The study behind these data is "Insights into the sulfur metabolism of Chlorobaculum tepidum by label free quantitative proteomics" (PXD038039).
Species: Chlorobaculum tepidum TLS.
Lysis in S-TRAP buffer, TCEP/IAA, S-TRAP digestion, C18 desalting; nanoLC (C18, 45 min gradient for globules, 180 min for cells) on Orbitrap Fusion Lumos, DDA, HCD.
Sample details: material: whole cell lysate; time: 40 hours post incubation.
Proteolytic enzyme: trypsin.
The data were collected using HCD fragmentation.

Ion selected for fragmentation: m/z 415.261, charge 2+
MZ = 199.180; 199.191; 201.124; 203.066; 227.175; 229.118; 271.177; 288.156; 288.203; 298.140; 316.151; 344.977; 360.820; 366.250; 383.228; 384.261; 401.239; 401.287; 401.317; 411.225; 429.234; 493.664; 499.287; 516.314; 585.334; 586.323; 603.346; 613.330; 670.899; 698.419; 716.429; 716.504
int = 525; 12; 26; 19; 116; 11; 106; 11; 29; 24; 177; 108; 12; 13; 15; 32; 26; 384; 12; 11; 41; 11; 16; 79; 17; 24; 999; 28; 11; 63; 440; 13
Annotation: 288.203 y2 +IR, 401.287 y3 +L, 516.314 y4 +D, 603.346 y5 +S, 716.429 y6 +L, 227.175 b2 +IL, 429.234 b4 +SD, 271.177 y2-NH3, 384.261 y3-NH3, 499.287 y4-NH3, 585.334 y5-H2O, 586.323 y5-NH3, 698.419 y6-H2O, 411.225 b4-H2O, 199.180 a2, 401.239 a4, 201.124 int LS, 203.066 int SD, 229.118 int DL, 298.140 int LSD-H2O, 316.151 int LSD
Ranking:
* ILSDLIR (near certain, 99%)
PTMs: none | Calculated mass: 828.5069 Da | Backbone bonds with an ion: 5 of 6 | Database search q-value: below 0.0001 | Protein match: Lipoprotein, putative (CT0711, Q8KEH8) | Protein positions: 69-75 | Organism: Chlorobaculum tepidum